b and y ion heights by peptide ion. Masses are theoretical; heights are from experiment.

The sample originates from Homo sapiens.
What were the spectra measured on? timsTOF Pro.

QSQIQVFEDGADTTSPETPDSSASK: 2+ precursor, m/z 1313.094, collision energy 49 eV
peak_mz=305.182 rel_int=52 id=y3
peak_mz=344.156 rel_int=30 id=b3
peak_mz=457.241 rel_int=15 id=b4
peak_mz=479.246 rel_int=30 id=y5
peak_mz=585.299 rel_int=100 id=b5
peak_mz=684.367 rel_int=21 id=b6
peak_mz=691.326 rel_int=31 id=y7
peak_mz=792.373 rel_int=30 id=y8
peak_mz=831.436 rel_int=47 id=b7
peak_mz=921.416 rel_int=6 id=y9
peak_mz=960.479 rel_int=30 id=b8
peak_mz=1018.469 rel_int=28 id=y10
peak_mz=1105.501 rel_int=32 id=y11
peak_mz=1422.623 rel_int=21 id=y14
peak_mz=1607.718 rel_int=37 id=b15

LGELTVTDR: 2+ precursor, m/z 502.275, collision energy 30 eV
peak_mz=300.155 rel_int=29 id=b3
peak_mz=391.194 rel_int=21 id=y3
peak_mz=490.262 rel_int=62 id=y4
peak_mz=591.310 rel_int=100 id=y5
peak_mz=704.394 rel_int=36 id=y6
peak_mz=833.436 rel_int=45 id=y7
peak_mz=890.458 rel_int=19 id=y8

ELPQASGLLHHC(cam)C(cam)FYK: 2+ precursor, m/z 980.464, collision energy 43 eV
peak_mz=777.306 rel_int=82 id=y5
peak_mz=796.420 rel_int=100 id=b8
peak_mz=914.365 rel_int=22 id=y6
peak_mz=1046.563 rel_int=17 id=b10
peak_mz=1051.424 rel_int=48 id=y7
peak_mz=1164.508 rel_int=79 id=y8
peak_mz=1277.592 rel_int=43 id=y9

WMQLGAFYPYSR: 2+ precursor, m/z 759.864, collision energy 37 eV
peak_mz=262.151 rel_int=57 id=y2
peak_mz=318.127 rel_int=49 id=b2
peak_mz=425.214 rel_int=30 id=y3
peak_mz=446.186 rel_int=37 id=b3
peak_mz=522.267 rel_int=66 id=y4
peak_mz=559.270 rel_int=23 id=b4
peak_mz=616.291 rel_int=24 id=b5
peak_mz=685.330 rel_int=100 id=y5
peak_mz=687.328 rel_int=23 id=b6
peak_mz=832.399 rel_int=52 id=y6
peak_mz=834.397 rel_int=30 id=b7
peak_mz=903.436 rel_int=35 id=y7
peak_mz=960.457 rel_int=91 id=y8
peak_mz=997.460 rel_int=26 id=b8
peak_mz=1073.542 rel_int=53 id=y9
peak_mz=1201.600 rel_int=32 id=y10
peak_mz=1332.641 rel_int=21 id=y11

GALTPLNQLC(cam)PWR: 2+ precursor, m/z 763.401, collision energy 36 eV
peak_mz=458.251 rel_int=78 id=y3
peak_mz=618.282 rel_int=100 id=y4
peak_mz=731.366 rel_int=52 id=y5
peak_mz=859.424 rel_int=93 id=y6
peak_mz=973.467 rel_int=62 id=y7
peak_mz=1086.551 rel_int=59 id=y8
peak_mz=1183.604 rel_int=84 id=y9